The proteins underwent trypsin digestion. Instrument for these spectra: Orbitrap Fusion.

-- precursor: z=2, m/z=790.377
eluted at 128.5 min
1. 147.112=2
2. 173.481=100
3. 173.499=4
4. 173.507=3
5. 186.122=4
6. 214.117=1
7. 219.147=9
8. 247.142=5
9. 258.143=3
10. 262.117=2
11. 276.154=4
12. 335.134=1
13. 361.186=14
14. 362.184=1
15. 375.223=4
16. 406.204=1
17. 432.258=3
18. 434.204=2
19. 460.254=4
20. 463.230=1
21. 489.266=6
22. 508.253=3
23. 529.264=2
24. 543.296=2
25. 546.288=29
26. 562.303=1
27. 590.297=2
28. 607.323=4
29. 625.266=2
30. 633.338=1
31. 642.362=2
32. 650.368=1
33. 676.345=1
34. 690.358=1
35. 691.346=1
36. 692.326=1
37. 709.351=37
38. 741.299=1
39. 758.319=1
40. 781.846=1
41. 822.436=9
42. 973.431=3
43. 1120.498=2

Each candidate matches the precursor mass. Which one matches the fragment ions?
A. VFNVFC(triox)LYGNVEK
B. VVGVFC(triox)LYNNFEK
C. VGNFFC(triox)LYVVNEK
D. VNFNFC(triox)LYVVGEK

A

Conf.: high, 90%
Explained peaks: 709.351 y6+ | 546.288 y5+ | 361.186 b3+ | 219.147 a2+ | 822.436 y7+ | 489.266 y4+ | 247.142 b2+ | 460.254 b4+ | 375.223 y3+ | 607.323 b5+ | 186.122 internal NV-CO | 276.154 y2+ | 973.431 y8+ | 432.258 a4+ | 258.143 y2-H2O+ | 508.253 internal FNVF | 262.117 internal FN | 147.112 y1+ | 1120.498 y9+ | 590.297 b5-NH3+ | 529.264 y5-NH3+ | 434.204 internal YGNV | 692.326 y6-NH3+ | 214.117 internal NV | 758.319 b6+ | 691.346 y6-H2O+ | 335.134 internal YGN